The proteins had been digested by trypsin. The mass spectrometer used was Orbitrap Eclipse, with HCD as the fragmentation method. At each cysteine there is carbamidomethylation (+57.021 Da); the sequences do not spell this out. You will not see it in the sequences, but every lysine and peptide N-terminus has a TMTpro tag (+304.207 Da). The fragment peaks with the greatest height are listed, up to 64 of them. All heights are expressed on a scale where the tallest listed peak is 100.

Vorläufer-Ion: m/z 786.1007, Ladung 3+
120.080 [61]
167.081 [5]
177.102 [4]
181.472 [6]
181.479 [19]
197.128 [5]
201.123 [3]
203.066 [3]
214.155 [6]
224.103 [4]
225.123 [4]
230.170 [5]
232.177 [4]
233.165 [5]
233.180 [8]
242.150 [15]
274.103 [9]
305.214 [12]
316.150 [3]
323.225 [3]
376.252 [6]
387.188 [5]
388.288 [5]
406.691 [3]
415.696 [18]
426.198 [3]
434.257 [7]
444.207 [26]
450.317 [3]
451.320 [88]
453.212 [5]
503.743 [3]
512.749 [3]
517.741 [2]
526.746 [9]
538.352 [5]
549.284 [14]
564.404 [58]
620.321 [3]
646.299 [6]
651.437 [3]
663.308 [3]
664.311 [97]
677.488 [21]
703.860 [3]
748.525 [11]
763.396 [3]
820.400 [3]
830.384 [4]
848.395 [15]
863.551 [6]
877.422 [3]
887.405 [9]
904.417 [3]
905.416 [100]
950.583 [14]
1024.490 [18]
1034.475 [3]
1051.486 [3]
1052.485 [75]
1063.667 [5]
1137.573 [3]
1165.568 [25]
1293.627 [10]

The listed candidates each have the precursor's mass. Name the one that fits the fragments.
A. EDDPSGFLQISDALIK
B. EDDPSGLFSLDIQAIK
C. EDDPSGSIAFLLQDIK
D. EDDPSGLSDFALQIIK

A

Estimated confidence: 99%
Fragment ions:
| m/z | ion |
|---|---|
| 120.080 | Imm-F |
| 201.123 | IS internal |
| 203.066 | SD internal |
| 214.155 | LQ-CO internal |
| 242.150 | LQ internal |
| 274.103 | SDA internal |
| 305.214 | cleaved tag |
| 316.150 | ISD internal |
| 387.188 | ISDA internal |
| 434.257 | b1 |
| 444.207 | QISD internal |
| 451.320 | y1 |
| 549.284 | b2 |
| 564.404 | y2 |
| 646.299 | b3-H2O |
| 664.311 | b3 |
| 677.488 | y3 |
| 748.525 | y4 |
| 820.400 | a5 |
| 830.384 | b5-H2O |
| 848.395 | b5 |
| 863.551 | y5 |
| 877.422 | a6 |
| 887.405 | b6-H2O |
| 905.416 | b6 |
| 950.583 | y6 |
| 1024.490 | a7 |
| 1034.475 | b7-H2O |
| 1052.485 | b7 |
| 1063.667 | y7 |
| 1137.573 | a8 |
| 1165.568 | b8 |
| 1293.627 | b9 |